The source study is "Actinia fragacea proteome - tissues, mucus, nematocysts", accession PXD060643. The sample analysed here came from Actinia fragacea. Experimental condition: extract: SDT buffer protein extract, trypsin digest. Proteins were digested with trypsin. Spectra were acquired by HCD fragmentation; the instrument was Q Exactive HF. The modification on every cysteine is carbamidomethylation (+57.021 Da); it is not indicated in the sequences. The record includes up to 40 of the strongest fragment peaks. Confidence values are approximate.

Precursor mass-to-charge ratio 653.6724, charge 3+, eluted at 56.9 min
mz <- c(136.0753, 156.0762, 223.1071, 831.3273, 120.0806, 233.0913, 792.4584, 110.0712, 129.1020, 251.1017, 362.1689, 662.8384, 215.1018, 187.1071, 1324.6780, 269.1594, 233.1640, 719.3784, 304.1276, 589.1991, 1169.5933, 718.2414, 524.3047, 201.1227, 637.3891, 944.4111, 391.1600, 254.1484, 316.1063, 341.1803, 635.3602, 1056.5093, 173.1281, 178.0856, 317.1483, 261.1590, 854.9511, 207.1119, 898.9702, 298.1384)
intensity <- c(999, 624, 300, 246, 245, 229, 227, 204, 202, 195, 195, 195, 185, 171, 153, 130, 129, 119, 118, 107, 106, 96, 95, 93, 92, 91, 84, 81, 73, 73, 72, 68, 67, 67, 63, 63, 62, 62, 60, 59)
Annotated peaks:
110.07: Imm-H
136.08: Imm-Y
156.08: y1
173.13: internal-SI-CO
201.12: internal-SI
223.11: a2
233.09: b2-H2O
251.10: b2
269.16: y2
298.14: internal-PAE
304.13: b3-H2O
391.16: b4-H2O
524.30: internal-PAELL
637.39: internal-PAELLL
662.84: y12^2
719.38: y13^2
792.46: y7
854.95: y16^2
1324.68: y12
Shortlist:
1. YSASIISDDSKPAELLLH (confidence 90%)
Matched intensity: 62%